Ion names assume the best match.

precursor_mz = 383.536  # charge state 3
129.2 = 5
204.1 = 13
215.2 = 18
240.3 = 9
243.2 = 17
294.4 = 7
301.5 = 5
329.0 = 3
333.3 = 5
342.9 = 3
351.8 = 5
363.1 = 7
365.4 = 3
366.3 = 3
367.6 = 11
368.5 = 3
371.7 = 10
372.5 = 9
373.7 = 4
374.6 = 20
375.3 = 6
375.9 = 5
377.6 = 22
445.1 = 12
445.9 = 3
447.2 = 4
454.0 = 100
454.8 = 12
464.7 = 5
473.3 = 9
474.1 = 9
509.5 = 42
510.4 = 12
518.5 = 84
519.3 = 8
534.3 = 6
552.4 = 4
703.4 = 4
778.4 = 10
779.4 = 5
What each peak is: 204.1 y2 | 333.3 y3 | 447.2 y4 | 534.3 y5 | 778.4 y7 | 454.0 y8++ | 518.5 y9++ | 243.2 b2 | 351.8 b6++ | 473.3 b8++ | 129.2 y1-H2O | 509.5 y9-H2O++ | 342.9 b6-H2O++ | 215.2 a2 | 377.6 prec-H2O+++ | 779.4 y7 isotope
Matches:
1. LEKPFSNEGK | 99%
Modifications: none
Intensity explained: 67%
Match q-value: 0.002

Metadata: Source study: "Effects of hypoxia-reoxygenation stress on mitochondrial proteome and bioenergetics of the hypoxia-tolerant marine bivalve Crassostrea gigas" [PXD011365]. The sample is from Magallana gigas. Experimental condition: material: gill mitochondria; extract: phosphoprotein-enriched mitochondrial proteins. Protein cleavage by trypsin. Fragment tolerance: 0.5 m/z.